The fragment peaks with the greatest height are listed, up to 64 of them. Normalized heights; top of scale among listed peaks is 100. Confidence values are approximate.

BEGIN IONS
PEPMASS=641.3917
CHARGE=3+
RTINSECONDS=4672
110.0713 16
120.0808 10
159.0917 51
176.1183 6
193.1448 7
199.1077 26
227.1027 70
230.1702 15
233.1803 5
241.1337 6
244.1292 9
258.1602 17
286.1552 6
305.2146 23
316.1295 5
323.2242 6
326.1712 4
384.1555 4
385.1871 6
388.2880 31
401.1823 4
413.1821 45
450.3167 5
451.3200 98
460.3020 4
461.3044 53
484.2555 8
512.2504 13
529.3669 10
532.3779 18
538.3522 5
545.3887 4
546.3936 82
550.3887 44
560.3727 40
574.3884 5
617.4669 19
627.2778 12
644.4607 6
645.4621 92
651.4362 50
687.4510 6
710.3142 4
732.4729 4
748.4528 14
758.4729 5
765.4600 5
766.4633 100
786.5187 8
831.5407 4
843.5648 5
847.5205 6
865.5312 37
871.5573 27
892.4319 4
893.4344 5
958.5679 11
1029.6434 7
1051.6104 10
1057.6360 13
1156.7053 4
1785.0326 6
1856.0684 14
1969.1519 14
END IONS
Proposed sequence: LK[+304.2071]VPEWVDTVK[+304.2071] (99%)
Calculated mass: 1921.1534 Da
Mass error: -0.1 ppm
Bond coverage: 8 of 10
Residues the ladder does not order: L1-K2, P4-E5
Identified fragments: 766.4633 y4, 451.3200 y1, 645.4621 b3, 546.3936 b2, 227.1027 PE internal, 159.0917 imm. W, 651.4362 y3, 413.1821 PEW internal, 550.3887 y2, 865.5312 y5, 871.5573 b5, 199.1077 PE-CO internal, 305.2146 cleaved tag, 617.4669 a3, 532.3779 y2-H2O, 258.1602 WV-CO internal, 748.4528 y4-H2O, 1057.6360 b6, 512.2504 VPEW internal, 627.2778 PEWVD internal, 529.3669 b2-NH3, 1051.6104 y6, 1029.6434 a6, 847.5205 y5-H2O, 286.1552 WV internal, 316.1295 EW internal, 758.4729 K[+304.2071]VPE internal, 843.5648 a5, 401.1823 WVD internal, 1156.7053 b7, 326.1712 VPE internal

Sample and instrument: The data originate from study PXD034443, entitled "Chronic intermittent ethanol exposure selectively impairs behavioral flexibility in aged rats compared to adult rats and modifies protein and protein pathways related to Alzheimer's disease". Biological source: Rattus norvegicus. Recorded for this sample: material: hippocampus; time: young adult (8 weeks old at start); tmt mix: ethanol gavage and water gavage rats; fraction: 6. Proteins were digested with trypsin. Instrument used: Q Exactive HF.